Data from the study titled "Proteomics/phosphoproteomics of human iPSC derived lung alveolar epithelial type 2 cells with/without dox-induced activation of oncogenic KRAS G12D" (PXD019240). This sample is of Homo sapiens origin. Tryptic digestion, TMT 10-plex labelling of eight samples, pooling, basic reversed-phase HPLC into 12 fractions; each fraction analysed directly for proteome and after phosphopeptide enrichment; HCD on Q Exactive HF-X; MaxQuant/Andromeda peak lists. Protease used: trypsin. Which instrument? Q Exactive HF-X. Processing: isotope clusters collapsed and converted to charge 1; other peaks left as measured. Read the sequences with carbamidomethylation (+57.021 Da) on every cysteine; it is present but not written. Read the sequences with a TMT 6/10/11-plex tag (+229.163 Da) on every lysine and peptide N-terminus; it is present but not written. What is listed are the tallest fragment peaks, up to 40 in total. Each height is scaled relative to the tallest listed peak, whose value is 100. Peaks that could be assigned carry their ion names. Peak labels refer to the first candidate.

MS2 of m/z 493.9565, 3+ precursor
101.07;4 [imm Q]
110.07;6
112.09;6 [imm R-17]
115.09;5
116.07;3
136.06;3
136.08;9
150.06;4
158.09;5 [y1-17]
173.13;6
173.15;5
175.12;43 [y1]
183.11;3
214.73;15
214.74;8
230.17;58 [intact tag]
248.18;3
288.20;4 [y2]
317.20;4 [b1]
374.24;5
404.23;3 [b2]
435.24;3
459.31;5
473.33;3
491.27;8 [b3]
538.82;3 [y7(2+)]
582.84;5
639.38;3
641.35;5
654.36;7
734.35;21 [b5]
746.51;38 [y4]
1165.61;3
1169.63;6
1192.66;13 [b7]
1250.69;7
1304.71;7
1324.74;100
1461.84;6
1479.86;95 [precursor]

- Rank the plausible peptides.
  SSSQDTKLR
Assignment confidence: 99%

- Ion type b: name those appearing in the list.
  b1, b2, b3, b5 and b7.

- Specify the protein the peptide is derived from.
  Zinc finger protein 445 (ZNF445, P59923), residues 932 to 940.

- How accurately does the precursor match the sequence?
  theoretical_mz=493.9559; error=+1.2 ppm.

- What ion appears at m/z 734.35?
  m/z: 734.35 | Ion: b5 | Description: the first 5 residues (SSSQD), charge 1+